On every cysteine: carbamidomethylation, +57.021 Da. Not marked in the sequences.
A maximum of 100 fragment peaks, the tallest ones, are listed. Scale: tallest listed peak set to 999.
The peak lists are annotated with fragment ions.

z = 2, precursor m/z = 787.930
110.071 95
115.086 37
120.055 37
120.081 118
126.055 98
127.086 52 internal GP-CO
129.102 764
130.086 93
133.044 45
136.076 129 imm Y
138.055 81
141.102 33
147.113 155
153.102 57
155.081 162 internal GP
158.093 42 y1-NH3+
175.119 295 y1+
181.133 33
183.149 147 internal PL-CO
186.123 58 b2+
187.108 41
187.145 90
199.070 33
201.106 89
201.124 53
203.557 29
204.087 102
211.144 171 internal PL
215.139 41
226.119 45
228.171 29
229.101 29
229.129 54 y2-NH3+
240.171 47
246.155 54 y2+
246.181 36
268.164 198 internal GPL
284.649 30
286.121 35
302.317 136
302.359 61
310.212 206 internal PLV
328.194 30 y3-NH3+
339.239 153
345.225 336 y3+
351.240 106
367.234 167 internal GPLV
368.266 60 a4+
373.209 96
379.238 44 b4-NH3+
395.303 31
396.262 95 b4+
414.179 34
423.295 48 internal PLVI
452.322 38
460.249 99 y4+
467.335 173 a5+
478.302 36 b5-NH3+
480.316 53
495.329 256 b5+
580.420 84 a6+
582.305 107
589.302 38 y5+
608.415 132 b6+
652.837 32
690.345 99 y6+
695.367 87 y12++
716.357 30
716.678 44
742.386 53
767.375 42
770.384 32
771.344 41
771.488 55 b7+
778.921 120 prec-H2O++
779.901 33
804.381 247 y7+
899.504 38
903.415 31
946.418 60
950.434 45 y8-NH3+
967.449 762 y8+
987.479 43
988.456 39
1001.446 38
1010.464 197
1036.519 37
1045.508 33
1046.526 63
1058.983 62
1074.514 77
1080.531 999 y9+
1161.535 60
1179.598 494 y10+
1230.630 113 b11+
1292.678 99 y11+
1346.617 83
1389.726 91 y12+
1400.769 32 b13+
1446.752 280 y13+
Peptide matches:
1. KGPLVIYNTEDVAR (0.99)
Monoisotopic mass: 1573.8464 Da
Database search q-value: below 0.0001
Residues whose order the peaks leave open: none

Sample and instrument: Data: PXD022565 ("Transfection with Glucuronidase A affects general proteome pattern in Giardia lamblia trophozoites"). The sample was taken from Giardia duodenalis assemblage B. Sample details: strain: WBC6; material: trophozoites; genotype: wild type (untransfected); medium: modified TYI-S-33. Protease used: trypsin. Fragmentation by HCD; spectra measured on Q Exactive HF.